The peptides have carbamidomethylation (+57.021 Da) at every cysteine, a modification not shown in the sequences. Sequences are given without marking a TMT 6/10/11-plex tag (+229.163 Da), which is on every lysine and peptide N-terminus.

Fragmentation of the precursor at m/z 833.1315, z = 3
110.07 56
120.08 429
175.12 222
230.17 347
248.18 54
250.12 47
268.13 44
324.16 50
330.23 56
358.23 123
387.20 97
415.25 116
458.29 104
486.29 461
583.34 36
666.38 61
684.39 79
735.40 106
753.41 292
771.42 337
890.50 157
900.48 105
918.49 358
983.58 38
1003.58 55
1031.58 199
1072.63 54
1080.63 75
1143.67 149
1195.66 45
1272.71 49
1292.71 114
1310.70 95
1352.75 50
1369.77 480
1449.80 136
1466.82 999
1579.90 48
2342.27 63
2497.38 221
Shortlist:
1. QGAPTSFLPPEASQLKPDR (99%)
Calculated mass: 2496.3742 Da | Error: -0.6 ppm | Matched intensity: 89% | Cleavages seen: 14 of 18 | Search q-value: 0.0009 | Source protein: Heterogeneous nuclear ribonucleoprotein U-like protein 1 (HNRNPUL1, Q9BUJ2) | Taxon: Homo sapiens | Precursor neutral mass: 2496.373 Da | Order taken from the database: S13-K16, P17-D18
Ions assigned:
- 120.08: Imm-F
- 175.12: y1
- 230.17: intact tag
- 324.16: internal PPE
- 330.23: a1
- 358.23: b1
- 387.20: y3
- 415.25: b2
- 458.29: a3
- 486.29: b3
- 583.34: b4
- 666.38: b5-H2O
- 684.39: b5
- 753.41: b6-H2O
- 771.42: b6
- 890.50: a7
- 900.48: b7-H2O
- 918.49: b7
- 1003.58: a8
- 1031.58: b8
- 1072.63: y7
- 1143.67: y8
- 1272.71: y9
- 1352.75: y10-NH3
- 1369.77: y10
- 1449.80: y11-NH3
- 1466.82: y11
- 1579.90: y12
- 2497.38: parent

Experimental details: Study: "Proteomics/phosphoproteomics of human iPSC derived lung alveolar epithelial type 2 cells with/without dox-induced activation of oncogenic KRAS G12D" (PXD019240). Species of origin: Homo sapiens. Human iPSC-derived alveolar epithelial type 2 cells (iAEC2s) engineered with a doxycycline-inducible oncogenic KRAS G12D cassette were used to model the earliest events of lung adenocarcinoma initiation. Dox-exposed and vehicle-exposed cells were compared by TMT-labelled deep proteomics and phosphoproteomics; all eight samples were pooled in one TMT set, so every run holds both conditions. Experimental condition: strain: iPSC line with NKX2-1 GFP and SFTPC tdTomato reporters; material: iPSC-derived alveolar epithelial type 2 cells; genotype: doxycycline-inducible KRAS G12D in AAVS1; extract: whole proteome; tmt mix: doxycycline vs vehicle. Proteolytic enzyme: trypsin. Analysis was carried out on Q Exactive HF-X. The peak lists were processed by MaxQuant, which moves fragments of known charge to their 1+ m/z.